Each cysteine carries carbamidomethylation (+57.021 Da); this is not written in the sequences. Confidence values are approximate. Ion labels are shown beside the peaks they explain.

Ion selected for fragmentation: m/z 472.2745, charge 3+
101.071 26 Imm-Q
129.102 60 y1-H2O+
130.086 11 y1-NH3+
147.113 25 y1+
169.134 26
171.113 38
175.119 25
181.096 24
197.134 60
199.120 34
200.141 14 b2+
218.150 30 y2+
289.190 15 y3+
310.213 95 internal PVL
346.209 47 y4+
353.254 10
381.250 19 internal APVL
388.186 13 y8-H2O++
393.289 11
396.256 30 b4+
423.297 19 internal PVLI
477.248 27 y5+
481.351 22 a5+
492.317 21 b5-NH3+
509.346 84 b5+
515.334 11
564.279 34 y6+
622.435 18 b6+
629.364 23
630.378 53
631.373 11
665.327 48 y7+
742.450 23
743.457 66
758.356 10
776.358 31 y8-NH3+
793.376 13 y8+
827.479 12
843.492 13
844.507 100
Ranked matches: {"KAPVLIQTSMGAAK": "99%"}
Elemental formula: C62H111N17O18S | Calculated mass: 1413.8014 Da | Precursor mass error: +0.2 ppm | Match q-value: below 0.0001 | Protein: Fructose-bisphosphate aldolase (fba, P0A4S1) | Location: 42-55 | Taxon: Streptococcus pneumoniae | Observed mass: 1413.802 Da | Order not fixed by the main ion series: K1-A2, P3-V4

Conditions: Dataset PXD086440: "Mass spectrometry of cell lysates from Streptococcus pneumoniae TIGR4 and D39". Organisms in this study: Streptococcus pneumoniae TIGR4 and Streptococcus pneumoniae D39. Sample details: strain: D39; genotype: wild type; material: cell lysate; extract: size-exclusion fractions 4-5, >10 kDa, SDS-PAGE band. The protein sample was treated with trypsin for digestion. These spectra were measured on Q Exactive HF.